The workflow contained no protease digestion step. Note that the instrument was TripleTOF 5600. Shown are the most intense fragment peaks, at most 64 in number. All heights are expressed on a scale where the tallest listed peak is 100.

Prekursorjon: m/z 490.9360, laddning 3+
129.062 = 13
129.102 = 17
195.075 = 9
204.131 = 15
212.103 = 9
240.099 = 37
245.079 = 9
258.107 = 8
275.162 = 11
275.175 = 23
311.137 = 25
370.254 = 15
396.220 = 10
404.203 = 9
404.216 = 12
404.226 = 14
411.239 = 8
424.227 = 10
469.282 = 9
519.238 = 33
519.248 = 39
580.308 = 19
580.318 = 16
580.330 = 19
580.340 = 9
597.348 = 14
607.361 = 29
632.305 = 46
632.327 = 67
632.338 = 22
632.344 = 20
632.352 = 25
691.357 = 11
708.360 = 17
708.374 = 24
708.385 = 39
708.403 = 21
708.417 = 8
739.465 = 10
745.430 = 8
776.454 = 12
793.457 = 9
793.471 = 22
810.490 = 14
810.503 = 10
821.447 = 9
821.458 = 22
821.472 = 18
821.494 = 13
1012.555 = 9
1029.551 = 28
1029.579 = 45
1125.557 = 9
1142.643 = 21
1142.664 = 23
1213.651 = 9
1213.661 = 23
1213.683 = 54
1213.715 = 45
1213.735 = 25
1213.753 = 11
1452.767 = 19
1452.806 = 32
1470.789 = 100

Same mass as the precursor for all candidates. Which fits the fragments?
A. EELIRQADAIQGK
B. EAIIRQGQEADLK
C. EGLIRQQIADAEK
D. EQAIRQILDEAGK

Option D, EQAIRQILDEAGK. Compare the matched b and y ions: 1 for A, 0 for B, 0 for C and 11 for D.

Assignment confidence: 99%
Explained peaks: 129.102 is y(1)-H2O+, 204.131 is y(2)+, 240.099 is b(2)-H2O+, 258.107 is b(2)+, 275.175 is y(3)+, 311.137 is b(3)-H2O+, 404.216 is y(4)+, 411.239 is b(7)-H2O++, 424.227 is b(4)-H2O+, 519.238 is y(5)+, 580.318 is b(5)-H2O+, 607.361 is y(11)++, 632.327 is y(6)+, 708.374 is b(6)-H2O+, 745.430 is y(7)+, 821.458 is b(7)-H2O+, 1012.555 is y(9)-NH3+, 1029.579 is y(9)+, 1142.643 is y(10)+, 1213.683 is y(11)+, 1470.789 is parent+